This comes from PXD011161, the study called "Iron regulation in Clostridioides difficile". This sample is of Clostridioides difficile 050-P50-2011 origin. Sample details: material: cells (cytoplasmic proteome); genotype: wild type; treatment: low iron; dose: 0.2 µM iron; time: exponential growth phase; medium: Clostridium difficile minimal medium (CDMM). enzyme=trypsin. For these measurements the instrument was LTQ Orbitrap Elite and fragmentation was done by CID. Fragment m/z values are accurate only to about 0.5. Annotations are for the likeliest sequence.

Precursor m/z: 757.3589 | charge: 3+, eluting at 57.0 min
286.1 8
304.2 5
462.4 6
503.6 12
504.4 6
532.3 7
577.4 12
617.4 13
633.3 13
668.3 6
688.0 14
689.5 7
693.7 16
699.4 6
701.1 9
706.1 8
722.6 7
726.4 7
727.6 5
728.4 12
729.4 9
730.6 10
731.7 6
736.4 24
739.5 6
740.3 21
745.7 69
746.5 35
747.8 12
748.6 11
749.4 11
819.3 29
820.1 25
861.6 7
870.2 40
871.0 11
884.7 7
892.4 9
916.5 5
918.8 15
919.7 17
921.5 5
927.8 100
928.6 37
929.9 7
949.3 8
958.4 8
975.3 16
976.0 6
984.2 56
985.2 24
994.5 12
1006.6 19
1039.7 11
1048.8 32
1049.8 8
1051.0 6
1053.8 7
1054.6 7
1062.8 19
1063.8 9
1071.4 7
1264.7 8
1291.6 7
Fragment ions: 286.1 b3-18, 304.2 b3, 532.3 b5, 577.4 y9^2, 617.4 y5, 633.3 b6 or b11^2, 706.1 y11^2, 745.7 y6, 819.3 y13^2 or b14-17^2, 870.2 y14^2, 884.7 b15^2, 892.4 y7, 927.8 y15^2, 949.3 b16^2, 975.3 y16-18^2, 984.2 y16^2, 1006.6 y8, 1039.7 y17-18^2, 1048.8 y17^2, 1053.8 b18-18^2, 1062.8 b18^2, 1264.7 b11
Matches:
  SSELDTINKEFNM[+15.9949]QNENLK (99%)
PTMs: oxidation on M13 | Chemical formula: C94H152N26O37S | Theoretical neutral mass: 2269.0532 Da | Precursor error: +0.7 ppm | Backbone bonds with an ion: 13 of 18 | Protein match: Chromosome partition protein Smc (smc, A0AB74R098) | Residues: 434-452 | Observed mass: 2269.055 Da